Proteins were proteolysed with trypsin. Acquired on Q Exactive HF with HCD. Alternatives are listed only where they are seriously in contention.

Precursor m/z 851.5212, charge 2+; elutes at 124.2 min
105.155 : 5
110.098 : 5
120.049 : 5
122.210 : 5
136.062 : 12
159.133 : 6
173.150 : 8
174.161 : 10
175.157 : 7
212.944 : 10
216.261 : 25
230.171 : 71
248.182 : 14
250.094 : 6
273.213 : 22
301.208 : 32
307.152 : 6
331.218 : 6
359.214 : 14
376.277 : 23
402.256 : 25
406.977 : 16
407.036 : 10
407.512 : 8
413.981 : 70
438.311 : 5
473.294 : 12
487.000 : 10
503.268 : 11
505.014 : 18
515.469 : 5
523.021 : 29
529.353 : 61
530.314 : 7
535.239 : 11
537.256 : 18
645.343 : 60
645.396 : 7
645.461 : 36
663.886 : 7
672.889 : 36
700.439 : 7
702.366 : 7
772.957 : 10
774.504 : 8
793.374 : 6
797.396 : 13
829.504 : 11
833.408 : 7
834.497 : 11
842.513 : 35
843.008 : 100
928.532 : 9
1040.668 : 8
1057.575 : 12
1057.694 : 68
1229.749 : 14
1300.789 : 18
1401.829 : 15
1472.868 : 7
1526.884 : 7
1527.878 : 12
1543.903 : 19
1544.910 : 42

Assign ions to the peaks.
376.277 [y1 +K[TMT6plex]]; 645.461 [y3 +LR]; 774.504 [y4 +E]; 1057.694 [y7 +GLI]; 529.353 [y7++]; 1229.749 [y9 +GD]; 1300.789 [y10 +A]; 1401.829 [y11 +T]; 301.208 [b1 +[TMT6plex]-A]; 402.256 [b2 +T]; 473.294 [b3 +A]; 530.314 [b4 +G]; 645.343 [b5 +D]; 702.366 [b6 +G]; 928.532 [b8 +LI]; 1057.575 [b9 +E]; 663.886 [b11++ +LR]; 1040.668 [y7-NH3]; 273.213 [a1]; 842.513 [p-H2O++]; 843.008 [p-NH3++]; 230.171 [cleaved tag]

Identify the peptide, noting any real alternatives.
[TMT6plex]-ATAGDGLIELRK[TMT6plex]
Confidence: near certain
Could also be: none found

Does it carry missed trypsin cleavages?
The enzyme failed to cut after R11, giving a count of 1.